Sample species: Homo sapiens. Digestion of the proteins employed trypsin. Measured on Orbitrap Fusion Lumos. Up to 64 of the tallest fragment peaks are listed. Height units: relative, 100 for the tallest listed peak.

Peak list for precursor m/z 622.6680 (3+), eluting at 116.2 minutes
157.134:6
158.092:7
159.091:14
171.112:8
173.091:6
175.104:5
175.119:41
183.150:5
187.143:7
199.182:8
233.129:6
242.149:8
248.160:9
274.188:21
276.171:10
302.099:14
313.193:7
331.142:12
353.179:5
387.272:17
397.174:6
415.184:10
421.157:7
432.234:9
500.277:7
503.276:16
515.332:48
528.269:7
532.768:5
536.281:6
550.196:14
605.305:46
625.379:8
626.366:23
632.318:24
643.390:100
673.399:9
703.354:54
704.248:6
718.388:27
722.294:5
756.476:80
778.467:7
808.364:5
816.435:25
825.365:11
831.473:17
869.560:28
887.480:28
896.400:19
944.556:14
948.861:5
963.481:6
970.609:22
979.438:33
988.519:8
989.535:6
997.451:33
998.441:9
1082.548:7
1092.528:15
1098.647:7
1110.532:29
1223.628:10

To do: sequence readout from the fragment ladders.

The precursor is at m/z 622.6680, its charge is 3+, and its neutral mass is 1864.982 Da.

The y-ion series, read from the C-terminus, with a start of 19.018 (water plus a proton):
y1 175.119: +156.101 = R
y2 274.188: +99.069 = V
y3 387.272: +113.084 = L/I
y4 515.332: +128.060 = Q
y5 643.390: +128.058 = Q
y6 756.476: +113.086 = L/I
y7 869.560: +113.084 = L/I
y8 970.609: +101.049 = T
MH+ exceeds the last y ion by 895.38, corresponding to residues left unassigned

The b ions, taken from the N-terminus, build up from a proton (1.007):
b2 276.171: +275.164 = possibly F + K (order not shown)
b4 536.281: +260.110 = possibly L/I + M(+15.99), or P + Y (order not shown)
b6 825.365: +289.084 = possibly C(+57.02) + E (order not shown)
b7 896.400: +71.035 = A
b8 997.451: +101.051 = T
b9 1110.532: +113.081 = L/I
b10 1223.628: +113.096 = L/I

Partial sequence: <275.164><260.110><289.084>ATLLQQLVR. Each L may be isoleucine.

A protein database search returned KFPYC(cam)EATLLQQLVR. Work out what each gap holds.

275.164 = KF (calculated 275.163)
260.110 = PY (calculated 260.116)
289.084 = C(cam)E (calculated 289.073)
Its calculated mass is 1864.987 Da, and the precursor gives 1864.982.

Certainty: 99%
Fragment ions:
158.092,y1-NH3
173.091,AT internal
175.119,y1
242.149,LQ internal
274.188,y2
276.171,b2
387.272,y3
421.157,PYC(cam) internal
515.332,y4
536.281,b4
550.196,PYC(cam)E internal
626.366,y5-NH3
643.390,y5
756.476,y6
825.365,b6
869.560,y7
896.400,b7
970.609,y8
979.438,b8-H2O
997.451,b8
1092.528,b9-H2O
1110.532,b9
1223.628,b10
Apparently also in the isolation window: AVC(cam)MLSNTTAIAEAWAR (3+), giving b2 171.112, b3 331.142, y3 432.234, y4 503.276, y5 632.318, y6 703.354, y7 816.435, y8 887.480, y9 988.519